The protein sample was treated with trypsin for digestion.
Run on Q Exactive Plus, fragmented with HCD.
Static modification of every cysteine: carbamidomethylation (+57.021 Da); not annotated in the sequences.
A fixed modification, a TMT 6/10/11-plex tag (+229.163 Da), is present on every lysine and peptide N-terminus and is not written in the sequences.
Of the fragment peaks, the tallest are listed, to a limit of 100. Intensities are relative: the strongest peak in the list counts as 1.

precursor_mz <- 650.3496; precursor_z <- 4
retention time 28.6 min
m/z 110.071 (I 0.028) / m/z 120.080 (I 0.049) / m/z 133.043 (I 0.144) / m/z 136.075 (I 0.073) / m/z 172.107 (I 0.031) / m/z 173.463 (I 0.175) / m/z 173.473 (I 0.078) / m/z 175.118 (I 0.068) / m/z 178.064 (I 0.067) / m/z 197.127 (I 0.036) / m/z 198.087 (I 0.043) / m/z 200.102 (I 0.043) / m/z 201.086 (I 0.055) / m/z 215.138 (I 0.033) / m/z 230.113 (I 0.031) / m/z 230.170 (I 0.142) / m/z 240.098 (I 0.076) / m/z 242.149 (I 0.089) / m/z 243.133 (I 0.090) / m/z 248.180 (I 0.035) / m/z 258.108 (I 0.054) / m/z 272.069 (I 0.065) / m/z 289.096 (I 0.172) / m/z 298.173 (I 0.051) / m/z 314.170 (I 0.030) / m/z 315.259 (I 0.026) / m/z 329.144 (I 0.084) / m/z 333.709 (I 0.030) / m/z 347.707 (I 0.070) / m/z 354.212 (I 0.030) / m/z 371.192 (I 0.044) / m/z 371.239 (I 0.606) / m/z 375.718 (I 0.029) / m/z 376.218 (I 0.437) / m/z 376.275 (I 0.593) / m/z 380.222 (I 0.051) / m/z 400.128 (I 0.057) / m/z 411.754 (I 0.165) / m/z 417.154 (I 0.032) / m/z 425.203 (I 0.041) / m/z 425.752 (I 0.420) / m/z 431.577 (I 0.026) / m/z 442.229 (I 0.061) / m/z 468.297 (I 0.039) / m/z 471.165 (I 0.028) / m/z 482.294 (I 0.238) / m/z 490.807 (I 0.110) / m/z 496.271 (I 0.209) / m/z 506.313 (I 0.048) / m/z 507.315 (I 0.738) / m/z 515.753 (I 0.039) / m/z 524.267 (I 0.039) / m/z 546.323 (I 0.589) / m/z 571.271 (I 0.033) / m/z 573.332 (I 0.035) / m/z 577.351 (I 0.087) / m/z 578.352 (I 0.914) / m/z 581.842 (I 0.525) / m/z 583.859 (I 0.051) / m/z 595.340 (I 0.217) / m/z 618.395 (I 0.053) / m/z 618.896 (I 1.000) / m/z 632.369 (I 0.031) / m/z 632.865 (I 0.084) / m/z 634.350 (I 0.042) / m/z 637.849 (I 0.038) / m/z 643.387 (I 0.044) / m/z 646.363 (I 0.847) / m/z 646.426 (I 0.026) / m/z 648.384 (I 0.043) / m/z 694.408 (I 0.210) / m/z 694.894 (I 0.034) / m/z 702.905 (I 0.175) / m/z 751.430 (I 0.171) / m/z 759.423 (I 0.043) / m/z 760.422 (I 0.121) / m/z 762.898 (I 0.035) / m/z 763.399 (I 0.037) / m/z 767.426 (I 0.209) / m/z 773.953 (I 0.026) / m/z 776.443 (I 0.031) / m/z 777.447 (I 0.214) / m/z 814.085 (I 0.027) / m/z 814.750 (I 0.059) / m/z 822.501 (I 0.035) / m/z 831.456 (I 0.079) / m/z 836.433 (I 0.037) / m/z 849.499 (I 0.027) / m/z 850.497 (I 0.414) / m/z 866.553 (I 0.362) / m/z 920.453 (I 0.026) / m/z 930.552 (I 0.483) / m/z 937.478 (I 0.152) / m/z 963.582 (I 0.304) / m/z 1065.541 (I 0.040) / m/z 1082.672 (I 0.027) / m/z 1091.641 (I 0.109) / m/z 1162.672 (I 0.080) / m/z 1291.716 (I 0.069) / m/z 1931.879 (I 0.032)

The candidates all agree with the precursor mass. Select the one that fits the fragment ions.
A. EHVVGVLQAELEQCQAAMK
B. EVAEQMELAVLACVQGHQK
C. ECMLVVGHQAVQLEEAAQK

Answer: A
b and y ions that find a matching peak: 26 for A, 1 for B and 2 for C.

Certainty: firm
Fragment assignments: {"578.352": "y3", "646.363": "b10(2+)", "507.315": "y2", "376.275": "y1", "546.323": "b8(2+)", "581.842": "b9(2+)", "376.218": "b5(2+)", "425.752": "b6(2+)", "850.497": "b6", "963.582": "b7", "482.294": "b7(2+)", "595.340": "b3", "777.447": "y5", "694.408": "b4", "767.426": "b12(2+)", "496.271": "b2", "702.905": "b11(2+)", "289.096": "internal QC", "751.430": "b5", "937.478": "y6", "133.043": "imm(C(cam))", "230.170": "whole tag", "760.422": "y5-NH3", "1091.641": "b8", "243.133": "internal EL", "242.149": "internal LQ", "329.144": "internal QAE", "1162.672": "b9", "831.456": "b13(2+)", "240.098": "internal EQ-H2O", "347.707": "b4(2+)", "1291.716": "b10", "442.229": "internal LQAE", "201.086": "internal AE", "258.108": "internal EQ", "298.173": "b3(2+)", "371.192": "internal LEQ", "200.102": "internal QA", "1065.541": "y7", "637.849": "b10-NH3(2+)", "822.501": "a6", "573.332": "b9-NH3(2+)", "215.138": "internal EL-CO", "417.154": "internal QCQ", "172.107": "internal QA-CO", "632.369": "y4-NH3", "230.113": "internal EQ-CO", "314.170": "internal AEL", "110.071": "imm(H)", "920.453": "y6-NH3"}